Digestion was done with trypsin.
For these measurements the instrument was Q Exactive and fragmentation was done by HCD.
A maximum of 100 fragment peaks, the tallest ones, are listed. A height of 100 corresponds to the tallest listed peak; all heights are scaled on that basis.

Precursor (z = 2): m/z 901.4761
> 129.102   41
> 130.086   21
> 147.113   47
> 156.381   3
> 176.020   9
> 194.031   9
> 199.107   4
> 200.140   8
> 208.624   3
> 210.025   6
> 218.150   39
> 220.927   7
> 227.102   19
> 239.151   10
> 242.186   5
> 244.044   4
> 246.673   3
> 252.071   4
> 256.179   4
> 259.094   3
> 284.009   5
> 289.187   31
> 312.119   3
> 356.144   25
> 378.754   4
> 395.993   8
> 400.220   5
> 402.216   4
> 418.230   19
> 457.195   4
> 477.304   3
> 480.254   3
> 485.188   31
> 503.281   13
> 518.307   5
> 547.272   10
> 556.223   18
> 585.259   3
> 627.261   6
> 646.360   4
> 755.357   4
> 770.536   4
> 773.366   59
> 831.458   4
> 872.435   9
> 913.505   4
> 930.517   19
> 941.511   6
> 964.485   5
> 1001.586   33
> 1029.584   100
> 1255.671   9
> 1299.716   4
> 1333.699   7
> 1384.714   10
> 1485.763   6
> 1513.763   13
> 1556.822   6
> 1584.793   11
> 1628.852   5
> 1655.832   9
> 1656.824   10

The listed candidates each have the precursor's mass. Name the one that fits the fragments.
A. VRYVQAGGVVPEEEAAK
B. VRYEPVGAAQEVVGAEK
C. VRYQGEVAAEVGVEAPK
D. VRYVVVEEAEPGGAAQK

Final answer: A, VRYVQAGGVVPEEEAAK. Looking at matched b and y ions, we get 18 for A, 4 for B, 4 for C and 4 for D.

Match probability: 99%
Fragment annotation:
129.102: y1-H2O
130.086: y1-NH3
147.113: y1
199.107: int. PE-CO
200.140: y2-H2O
218.150: y2
227.102: int. PE
239.151: b2-NH3
256.179: b2
259.094: int. EE
289.187: y3
356.144: int. PEE
400.220: y4-H2O
402.216: b3-NH3
418.230: y4
485.188: int. PEEE
518.307: b4
547.272: y5
556.223: int. PEEEA
627.261: int. PEEEAA
646.360: b5
755.357: y7-H2O
773.366: y7
831.458: b8
872.435: y8
930.517: b9
1001.586: a10
1029.584: b10
1255.671: b12
1384.714: b13
1485.763: a14
1513.763: b14
1584.793: b15
1655.832: b16
1656.824: b16 isotope